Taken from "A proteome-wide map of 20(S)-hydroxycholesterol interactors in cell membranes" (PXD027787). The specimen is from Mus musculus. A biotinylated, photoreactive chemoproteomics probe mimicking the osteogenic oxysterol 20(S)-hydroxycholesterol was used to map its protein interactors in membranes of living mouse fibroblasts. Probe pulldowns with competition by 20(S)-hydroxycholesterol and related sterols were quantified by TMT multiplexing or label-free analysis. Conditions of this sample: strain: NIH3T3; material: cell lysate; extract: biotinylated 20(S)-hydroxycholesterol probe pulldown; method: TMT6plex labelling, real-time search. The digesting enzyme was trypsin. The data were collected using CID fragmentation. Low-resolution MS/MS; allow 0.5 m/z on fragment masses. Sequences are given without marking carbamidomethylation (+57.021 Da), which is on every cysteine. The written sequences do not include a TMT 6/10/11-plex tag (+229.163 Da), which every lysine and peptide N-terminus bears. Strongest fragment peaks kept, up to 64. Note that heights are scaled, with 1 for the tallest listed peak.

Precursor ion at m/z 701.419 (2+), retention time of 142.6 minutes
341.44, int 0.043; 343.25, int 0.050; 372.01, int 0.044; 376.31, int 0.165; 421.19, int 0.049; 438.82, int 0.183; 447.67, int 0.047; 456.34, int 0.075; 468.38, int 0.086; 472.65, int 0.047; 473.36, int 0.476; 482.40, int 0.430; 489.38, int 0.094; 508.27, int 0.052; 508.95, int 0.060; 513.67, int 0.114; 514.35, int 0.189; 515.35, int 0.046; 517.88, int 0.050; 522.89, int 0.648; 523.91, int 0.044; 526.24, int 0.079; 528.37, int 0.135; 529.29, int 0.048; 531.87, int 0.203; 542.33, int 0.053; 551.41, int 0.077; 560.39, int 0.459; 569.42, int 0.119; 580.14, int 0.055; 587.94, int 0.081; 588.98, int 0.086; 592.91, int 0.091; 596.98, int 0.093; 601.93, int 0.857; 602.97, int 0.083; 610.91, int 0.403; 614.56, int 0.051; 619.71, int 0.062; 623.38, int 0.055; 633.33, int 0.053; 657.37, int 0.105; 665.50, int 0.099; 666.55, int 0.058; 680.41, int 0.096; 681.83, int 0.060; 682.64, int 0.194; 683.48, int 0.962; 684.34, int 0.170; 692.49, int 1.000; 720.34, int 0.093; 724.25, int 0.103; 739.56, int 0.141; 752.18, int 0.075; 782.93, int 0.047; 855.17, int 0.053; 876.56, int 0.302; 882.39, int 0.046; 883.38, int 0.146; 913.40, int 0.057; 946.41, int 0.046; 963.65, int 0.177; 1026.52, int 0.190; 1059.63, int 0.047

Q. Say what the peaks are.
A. 526.24 [y5]; 720.34 [y7]; 1059.63 [y10]; 343.25 [b1]; 456.34 [b2]; 569.42 [b3]; 682.64 [b4]; 739.56 [b5]; 876.56 [b6]; 438.82 [b6++]; 963.65 [b7]; 482.40 [b7++]; 531.87 [b8++]; 560.39 [b9++]; 610.91 [b10++]; 421.19 [y4-H2O]; 508.27 [y5-H2O]; 551.41 [b3-H2O]; 665.50 [b4-NH3]; 692.49 [parent-H2O++]

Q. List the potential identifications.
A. LILIGHSVGTY
Match confidence: very high

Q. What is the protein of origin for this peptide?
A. Lipid droplet-associated hydrolase (Ldah, Q8BVA5), residues 134 to 144.

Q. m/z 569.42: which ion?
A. What appears at m/z 569.42 is b3, namely the first 3 residues (LIL), charge 1+.

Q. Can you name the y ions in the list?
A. y5, y7 and y10.

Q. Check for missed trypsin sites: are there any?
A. No site was missed.